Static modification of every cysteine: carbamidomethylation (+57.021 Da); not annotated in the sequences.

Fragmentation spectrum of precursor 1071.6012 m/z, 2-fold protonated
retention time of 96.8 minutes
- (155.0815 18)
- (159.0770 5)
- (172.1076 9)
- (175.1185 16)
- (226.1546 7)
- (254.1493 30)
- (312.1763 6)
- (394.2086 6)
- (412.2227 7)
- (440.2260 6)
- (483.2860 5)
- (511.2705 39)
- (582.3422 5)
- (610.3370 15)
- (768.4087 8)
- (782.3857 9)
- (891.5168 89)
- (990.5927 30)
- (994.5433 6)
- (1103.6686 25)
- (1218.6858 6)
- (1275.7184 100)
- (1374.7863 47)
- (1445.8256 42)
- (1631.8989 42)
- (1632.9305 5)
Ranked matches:
- TGVPGVWAVGDIVPGLQLAHR	high
Modifications: none
Formula: C98H156N28O26
Explained intensity: 91%
Bonds covered: 12 of 20
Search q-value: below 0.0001
Residues the ladder does not order: T1-G2, V3-G5, P14-A19
Matched peaks:
int(PG) 155.0815
b2 159.0770
y1 175.1185
int(GVP) 254.1493
y2 312.1763
b5-H2O 394.2086
b5 412.2227
int(PGVWA) 511.2705
int(PGVWAV) 610.3370
b8 768.4087
y8 891.5168
y9 990.5927
y10 1103.6686
y11 1218.6858
y12 1275.7184
y13 1374.7863
y14 1445.8256
y15 1631.8989

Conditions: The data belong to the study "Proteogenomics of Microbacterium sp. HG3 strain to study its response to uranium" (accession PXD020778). Sample origin: Microbacterium sp. Experimental condition: strain: HG3. Cleavage enzyme: trypsin. Tandem mass spectra were obtained on Q Exactive HF.